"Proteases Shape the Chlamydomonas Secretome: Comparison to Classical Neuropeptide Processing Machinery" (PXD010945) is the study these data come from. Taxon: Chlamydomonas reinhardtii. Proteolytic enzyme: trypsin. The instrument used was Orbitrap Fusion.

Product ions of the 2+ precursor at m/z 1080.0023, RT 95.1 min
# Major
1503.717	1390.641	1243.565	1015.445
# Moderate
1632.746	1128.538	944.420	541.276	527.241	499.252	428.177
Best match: DPTNVELFDIAQSNSEHSR (prob. 90%)
Modified residues: none | Matched intensity: 96% | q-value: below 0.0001 | Species: Chlamydomonas reinhardtii
Marked peaks: 428.177 [b4] | 499.252 [a5] | 527.241 [b5] | 944.420 [y8] | 1015.445 [y9] | 1128.538 [y10] | 1243.565 [y11] | 1390.641 [y12] | 1503.717 [y13] | 1632.746 [y14]